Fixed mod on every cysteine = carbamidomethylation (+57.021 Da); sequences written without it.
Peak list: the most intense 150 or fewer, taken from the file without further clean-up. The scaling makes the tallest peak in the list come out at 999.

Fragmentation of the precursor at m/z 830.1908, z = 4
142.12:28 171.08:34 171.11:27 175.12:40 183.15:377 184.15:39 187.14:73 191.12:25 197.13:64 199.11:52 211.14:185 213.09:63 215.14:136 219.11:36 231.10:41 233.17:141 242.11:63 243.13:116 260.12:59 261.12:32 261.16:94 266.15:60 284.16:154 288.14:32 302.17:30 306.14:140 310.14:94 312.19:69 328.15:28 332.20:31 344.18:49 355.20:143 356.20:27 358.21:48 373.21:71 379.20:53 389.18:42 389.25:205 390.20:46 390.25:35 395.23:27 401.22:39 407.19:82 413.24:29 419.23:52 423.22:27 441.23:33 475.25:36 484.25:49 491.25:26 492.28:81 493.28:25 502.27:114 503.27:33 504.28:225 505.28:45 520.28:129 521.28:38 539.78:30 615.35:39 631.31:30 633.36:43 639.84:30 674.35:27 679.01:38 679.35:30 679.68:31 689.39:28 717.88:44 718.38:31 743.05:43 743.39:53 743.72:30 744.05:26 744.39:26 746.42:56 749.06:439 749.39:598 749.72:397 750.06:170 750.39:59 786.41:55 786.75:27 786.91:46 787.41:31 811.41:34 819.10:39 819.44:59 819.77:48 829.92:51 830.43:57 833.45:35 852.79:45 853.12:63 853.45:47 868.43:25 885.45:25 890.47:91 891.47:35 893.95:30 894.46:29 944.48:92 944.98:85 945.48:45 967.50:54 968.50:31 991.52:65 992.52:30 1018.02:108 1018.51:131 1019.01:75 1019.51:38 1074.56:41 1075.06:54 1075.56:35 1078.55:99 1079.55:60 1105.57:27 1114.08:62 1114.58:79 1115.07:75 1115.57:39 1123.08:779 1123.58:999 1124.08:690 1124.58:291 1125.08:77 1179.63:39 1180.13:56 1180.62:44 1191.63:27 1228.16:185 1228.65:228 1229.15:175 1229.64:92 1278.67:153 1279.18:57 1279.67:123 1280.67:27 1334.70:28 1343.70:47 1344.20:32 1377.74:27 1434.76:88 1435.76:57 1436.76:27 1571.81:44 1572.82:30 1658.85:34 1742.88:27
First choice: LTSAFIETPIPLFTQSHGVSLSTGSGGKDLTR - 99%
Chemical formula: C147H237N39O48 | Precursor error: +1.1 ppm | Intensity explained: 91% | Bonds covered: 29 of 31 | Taxon: Homo sapiens | Measured neutral mass: 3316.734 Da
Marked peaks:
ion	m/z
y1 +R	175.12
y3 +LT	389.25
y4 +D	504.28
y6 +GK	689.39
y7 +G	746.42
y8 +S	833.45
y9 +G	890.47
y10 +T	991.52
y11 +S	1078.55
y11++	539.78
y12 +L	1191.63
y13 +S	1278.67
y13++	639.84
y14 +V	1377.74
y15 +G	1434.76
y15++	717.88
y16 +H	1571.81
y16++	786.41
y17 +S	1658.85
y18++ +Q	893.95
y19++ +T	944.48
y20++ +F	1018.02
y20+++	679.01
y21++ +L	1074.56
y22++ +P	1123.08
y22+++	749.06
y23++ +I	1179.63
y24++ +P	1228.16
y24+++	819.10
y25+++ +T	852.79
b2 +LT	215.14
b3 +S	302.17
b4 +A	373.21
b5 +F	520.28
b6 +I	633.36
b27++	1343.70
y18-NH3++	885.45
y22-H2O++	1114.08
b2-H2O	197.13
b3-H2O	284.16
b4-H2O	355.20
b5-H2O	502.27
b6-H2O	615.35
b27-H2O++	1334.70
a2	187.14
a5	492.28
int TP-CO	171.11
int PI-CO	183.15
int AF-CO	191.12
int TP	199.11
int PI	211.14
int ET-H2O	213.09
int AF	219.11
int ET	231.10
int FI-CO	233.17
int TSA-H2O	242.11
int IE	243.13
int TSA	260.12
int FI	261.16
int SAF-H2O	288.14
int SAF	306.14
int ETP-H2O	310.14
int TPI	312.19
int ETP	328.15
int AFI	332.20
int IET	344.18
int PLF	358.21
int FIE	390.20
int TSAF	407.19
int SAFI	419.23
int IETP	441.23
int FIET	491.25
int PLFTQS	674.35
int PI-CO iso1	184.15
b4-H2O iso1	356.20
y3 iso1	390.25
a5 iso1	493.28
b5-H2O iso1	503.27
y4 iso1	505.28
b5 iso1	521.28
y20+++ iso1	679.35
y20+++ iso2	679.68
y15++ iso1	718.38
y22+++ iso1	749.39
y22+++ iso2	749.72
y22+++ iso3	750.06
y16++ iso1	786.91
y16++ iso2	787.41
y24+++ iso1	819.44
y24+++ iso2	819.77
y25+++ iso1	853.12
y25+++ iso2	853.45
y9 iso1	891.47
y18++ iso1	894.46
y19++ iso1	944.98
y19++ iso2	945.48
y10 iso1	992.52
y20++ iso1	1018.51
y20++ iso2	1019.01
y20++ iso3	1019.51
y21++ iso1	1075.06
y21++ iso2	1075.56
y11 iso1	1079.55
y22-H2O++ iso1	1114.58
y22-H2O++ iso2	1115.07
y22-H2O++ iso3	1115.57
y22++ iso1	1123.58
y22++ iso2	1124.08
y22++ iso3	1124.58
y23++ iso1	1180.13
y23++ iso2	1180.62
y24++ iso1	1228.65
y24++ iso2	1229.15
y24++ iso3	1229.64
y13 iso1	1279.67
y13 iso2	1280.67
b27++ iso1	1344.20
y15 iso1	1435.76
y15 iso2	1436.76
y16 iso1	1572.82

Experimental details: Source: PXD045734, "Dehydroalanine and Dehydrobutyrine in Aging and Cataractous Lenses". The sample comes from Homo sapiens. Sample details: material: lens fiber cells; extract: urea-insoluble fraction. The sample was digested using trypsin. Instrument: Q Exactive; fragmentation: HCD.